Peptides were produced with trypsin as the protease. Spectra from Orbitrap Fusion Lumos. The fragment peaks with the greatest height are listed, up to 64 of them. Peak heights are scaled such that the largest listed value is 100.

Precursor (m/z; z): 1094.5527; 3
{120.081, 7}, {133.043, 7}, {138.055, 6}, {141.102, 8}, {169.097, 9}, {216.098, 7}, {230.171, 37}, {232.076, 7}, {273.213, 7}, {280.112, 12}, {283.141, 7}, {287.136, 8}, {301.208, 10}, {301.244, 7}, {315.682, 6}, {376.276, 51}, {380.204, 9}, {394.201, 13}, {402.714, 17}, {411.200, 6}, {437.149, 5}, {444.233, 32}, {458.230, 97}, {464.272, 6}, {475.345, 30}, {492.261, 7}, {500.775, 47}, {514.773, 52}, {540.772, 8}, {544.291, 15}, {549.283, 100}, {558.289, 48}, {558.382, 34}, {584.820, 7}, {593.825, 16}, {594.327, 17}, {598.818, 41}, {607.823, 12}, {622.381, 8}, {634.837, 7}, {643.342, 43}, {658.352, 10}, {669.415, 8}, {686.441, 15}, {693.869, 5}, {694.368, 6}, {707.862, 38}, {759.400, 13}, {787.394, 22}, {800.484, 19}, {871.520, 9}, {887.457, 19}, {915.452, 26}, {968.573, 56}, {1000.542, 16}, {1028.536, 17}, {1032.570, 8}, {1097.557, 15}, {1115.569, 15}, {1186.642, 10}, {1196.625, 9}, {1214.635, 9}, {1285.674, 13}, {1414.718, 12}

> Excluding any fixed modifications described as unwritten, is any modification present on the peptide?
Yes, modified as follows: a TMT 6/10/11-plex tag on the N-terminus, carbamidomethylation on H3, carbamidomethylation on C15, oxidation on M22 and a TMT 6/10/11-plex tag on K24.

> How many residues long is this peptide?
Residues: 24.

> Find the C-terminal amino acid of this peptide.
K (lysine).

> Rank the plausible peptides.
[TMT6plex]-AYH[Carbamidomethyl]EQLSVAEITNAC[Carbamidomethyl]FEPANQM[Oxidation]VK[TMT6plex]
How sure: strong
Competing matches: -

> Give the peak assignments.
376.276	y1
475.345	y2
622.381	y3
1032.570	y7
301.208	b1
464.272	b2
658.352	b3
787.394	b4
394.201	b4^2+
915.452	b5
458.230	b5^2+
1028.536	b6
514.773	b6^2+
1115.569	b7
558.289	b7^2+
1214.635	b8
607.823	b8^2+
1285.674	b9
643.342	b9^2+
1414.718	b10
707.862	b10^2+
558.382	y3-CH4SO
686.441	y4-CH4SO
800.484	y5-CH4SO
871.520	y6-CH4SO
968.573	y7-CH4SO
1097.557	b7-H2O
549.283	b7-H2O^2+
1196.625	b8-H2O
598.818	b8-H2O^2+
273.213	a1
759.400	a4
887.457	a5
1000.542	a6
1186.642	a8
141.102	internal-PA-CO
169.097	internal-PA
216.098	internal-TN
232.076	internal-AC[Carbamidomethyl]
283.141	internal-PAN
287.136	internal-TNA
411.200	internal-PANQ
437.149	internal-C[Carbamidomethyl]FE
120.081	immonium F
133.043	immonium C(cam)
230.171	cleaved tag

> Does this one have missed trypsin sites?
Missed sites: 0.

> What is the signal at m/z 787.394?
What appears at m/z 787.394 is b4, namely the first 4 residues (AYHE), charge 1+.

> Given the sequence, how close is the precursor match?
Theory gives m/z 1094.5494; the error is then +3.1 ppm.

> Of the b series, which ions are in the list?
b1, b2, b3, b4, b5, b6, b7, b8, b9 and b10.